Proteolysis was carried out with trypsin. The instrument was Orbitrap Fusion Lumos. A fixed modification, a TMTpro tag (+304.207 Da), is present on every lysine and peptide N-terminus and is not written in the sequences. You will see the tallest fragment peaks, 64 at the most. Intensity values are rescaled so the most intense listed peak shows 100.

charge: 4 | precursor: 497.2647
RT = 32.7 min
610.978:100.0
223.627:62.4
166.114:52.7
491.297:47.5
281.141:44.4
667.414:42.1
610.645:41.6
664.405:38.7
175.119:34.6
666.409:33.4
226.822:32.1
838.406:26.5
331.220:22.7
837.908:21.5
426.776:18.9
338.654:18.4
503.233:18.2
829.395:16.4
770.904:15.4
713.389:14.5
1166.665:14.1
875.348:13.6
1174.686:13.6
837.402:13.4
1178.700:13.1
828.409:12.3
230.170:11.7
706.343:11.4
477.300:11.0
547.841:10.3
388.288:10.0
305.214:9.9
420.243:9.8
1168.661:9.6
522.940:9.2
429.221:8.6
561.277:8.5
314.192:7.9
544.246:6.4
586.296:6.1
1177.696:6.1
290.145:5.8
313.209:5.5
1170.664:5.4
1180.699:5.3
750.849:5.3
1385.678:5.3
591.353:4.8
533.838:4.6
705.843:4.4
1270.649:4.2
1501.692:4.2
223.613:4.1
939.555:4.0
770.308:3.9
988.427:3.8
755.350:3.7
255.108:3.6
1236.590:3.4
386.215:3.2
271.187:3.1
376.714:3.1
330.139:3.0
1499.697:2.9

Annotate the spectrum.
223.627 y3^2, 166.114 y2^2, 491.297 b3^2, 281.141 y4^2, 175.119 y1, 331.220 y2, 426.776 b2^2, 338.654 y5^2, 503.233 y8^2, 770.904 b8^2, 713.389 b7^2, 875.348 y7-NH3, 828.409 b9^2, 547.841 b4^2, 305.214 cleaved tag, 420.243 b1, 522.940 y10^3, 429.221 y3-NH3, 561.277 y4, 314.192 y2-NH3, 544.246 y4-NH3, 313.209 y2-H2O, 591.353 b5^2, 988.427 y8-NH3, 330.139 y5-NH3^2

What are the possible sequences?
DKEISEDDDRR
Match confidence: firm, 99%

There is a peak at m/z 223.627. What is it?
The ion observed at m/z 223.627 is y3^2. It represents the last 3 residues (DRR), charge 2+.